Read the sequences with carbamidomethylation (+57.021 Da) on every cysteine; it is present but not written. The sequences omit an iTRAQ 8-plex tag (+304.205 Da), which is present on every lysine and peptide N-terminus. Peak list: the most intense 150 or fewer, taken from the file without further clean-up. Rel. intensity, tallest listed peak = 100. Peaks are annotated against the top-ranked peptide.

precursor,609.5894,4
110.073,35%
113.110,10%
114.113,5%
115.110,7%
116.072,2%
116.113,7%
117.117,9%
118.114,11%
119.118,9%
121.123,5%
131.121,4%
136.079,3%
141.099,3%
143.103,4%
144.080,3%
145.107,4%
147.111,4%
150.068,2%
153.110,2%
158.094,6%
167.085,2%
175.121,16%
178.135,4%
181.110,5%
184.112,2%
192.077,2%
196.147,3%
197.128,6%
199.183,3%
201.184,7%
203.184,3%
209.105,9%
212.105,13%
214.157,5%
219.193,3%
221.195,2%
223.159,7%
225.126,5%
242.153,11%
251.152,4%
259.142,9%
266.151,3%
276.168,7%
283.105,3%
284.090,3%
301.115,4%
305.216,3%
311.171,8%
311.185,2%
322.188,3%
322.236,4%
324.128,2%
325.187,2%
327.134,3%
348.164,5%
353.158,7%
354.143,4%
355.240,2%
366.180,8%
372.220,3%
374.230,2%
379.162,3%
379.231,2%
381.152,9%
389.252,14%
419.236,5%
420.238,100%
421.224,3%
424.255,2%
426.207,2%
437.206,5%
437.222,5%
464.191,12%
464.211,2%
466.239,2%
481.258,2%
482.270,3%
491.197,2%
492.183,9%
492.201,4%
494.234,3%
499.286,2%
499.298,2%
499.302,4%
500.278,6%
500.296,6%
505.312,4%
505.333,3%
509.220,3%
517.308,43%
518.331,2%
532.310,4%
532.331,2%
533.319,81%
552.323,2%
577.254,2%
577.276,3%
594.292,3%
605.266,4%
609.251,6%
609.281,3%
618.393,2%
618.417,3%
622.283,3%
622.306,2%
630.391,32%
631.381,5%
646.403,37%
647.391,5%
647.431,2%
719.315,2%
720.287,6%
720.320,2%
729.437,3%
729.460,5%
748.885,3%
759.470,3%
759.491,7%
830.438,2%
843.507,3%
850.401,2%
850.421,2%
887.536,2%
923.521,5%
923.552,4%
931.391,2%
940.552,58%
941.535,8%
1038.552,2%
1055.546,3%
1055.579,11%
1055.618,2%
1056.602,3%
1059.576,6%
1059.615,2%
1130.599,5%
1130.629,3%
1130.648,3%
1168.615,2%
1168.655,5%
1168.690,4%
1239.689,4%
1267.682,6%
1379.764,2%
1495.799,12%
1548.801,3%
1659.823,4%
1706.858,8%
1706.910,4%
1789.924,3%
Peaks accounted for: 175.121 y1 +R, 276.168 y2 +T, 389.252 y3 +L, 517.308 y4 +Q, 630.391 y5 +L, 729.460 y6 +V, 843.507 y7 +N, 940.552 y8 +P, 1055.579 y9 +D, 1168.655 y10 +I, 1548.801 y14, 1789.924 y16 +LQ, 420.238 b1 +N(deam), 533.319 b2 +L, 646.403 b3 +I, 759.491 b4 +L, 887.536 b5 +Q, 1059.576 b7 +GD, 1130.629 b8 +A, 1267.682 b9 +H, 1495.799 b11 +ID, 1706.910 b13 +PN, 158.094 y1-NH3, 259.142 y2-NH3, 372.220 y3-NH3, 499.302 y4-H2O, 500.278 y4-NH3, 923.521 y8-NH3, 1038.552 y9-NH3, 1659.823 y15-NH3, 830.438 y15-NH3++, 505.333 a2, 618.417 a3, 1239.689 a9, 301.115 internal QGD, 311.171 internal PNV, 322.188 internal AHI, 324.128 internal DAH, 381.152 internal GDAH, 424.255 internal PNVL, 110.073 imm H, 113.110 tag reporter, 114.113 tag reporter, 115.110 tag reporter, 116.113 tag reporter, 117.117 tag reporter, 118.114 tag reporter, 119.118 tag reporter
Call: N(deam)LILQGDAHIDPNVLQLTR
P(correct): 0.99
Mods: deamidation on N1
Chemical formula: C100[13C]7H179N30[15N]O33
Theoretical neutral mass: 2434.3487 Da
Matched intensity: 62%
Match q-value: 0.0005
Measured neutral mass: 2434.328 Da
Stretches of unproven order: G6-D7

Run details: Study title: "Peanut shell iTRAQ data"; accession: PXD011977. In terms of species, the sample is from Arachis hypogaea. Sample details: run type: fraction series; material: shell; extract: high-pH reversed-phase peptide fraction; itraq channels: mixed treatment conditions. Proteolytic enzyme: trypsin. Instrument | TripleTOF 5600.